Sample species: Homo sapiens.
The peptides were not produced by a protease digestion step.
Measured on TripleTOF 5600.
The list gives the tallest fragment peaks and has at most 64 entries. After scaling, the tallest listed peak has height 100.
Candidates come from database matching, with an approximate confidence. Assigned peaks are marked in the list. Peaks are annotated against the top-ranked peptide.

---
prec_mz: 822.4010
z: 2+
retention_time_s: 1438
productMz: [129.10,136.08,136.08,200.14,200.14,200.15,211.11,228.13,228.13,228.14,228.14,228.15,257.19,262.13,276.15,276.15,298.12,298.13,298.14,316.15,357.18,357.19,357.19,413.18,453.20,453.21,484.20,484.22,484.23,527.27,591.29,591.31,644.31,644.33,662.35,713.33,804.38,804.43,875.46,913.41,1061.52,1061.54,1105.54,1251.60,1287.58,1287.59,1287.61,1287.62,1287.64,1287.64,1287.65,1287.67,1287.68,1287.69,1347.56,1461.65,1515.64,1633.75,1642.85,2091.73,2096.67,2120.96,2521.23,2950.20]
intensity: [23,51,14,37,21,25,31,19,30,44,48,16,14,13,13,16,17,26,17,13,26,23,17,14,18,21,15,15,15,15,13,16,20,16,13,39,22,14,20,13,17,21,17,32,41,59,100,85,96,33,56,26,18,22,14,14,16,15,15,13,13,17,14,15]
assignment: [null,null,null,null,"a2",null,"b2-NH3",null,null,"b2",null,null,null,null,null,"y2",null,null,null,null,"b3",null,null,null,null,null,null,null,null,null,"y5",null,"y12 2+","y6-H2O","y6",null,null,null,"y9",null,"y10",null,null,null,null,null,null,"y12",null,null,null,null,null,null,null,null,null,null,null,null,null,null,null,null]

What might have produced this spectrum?
1. NLEPEWAAAASEVKE | 99%

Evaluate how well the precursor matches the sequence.
Compared with the calculated m/z (822.3992), the error amounts to +2.2 ppm.

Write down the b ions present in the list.
b2 and b3.

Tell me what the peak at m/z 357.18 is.
The peak at m/z 357.18 is the ion b3, which here means the first 3 residues (NLE), charge 1+.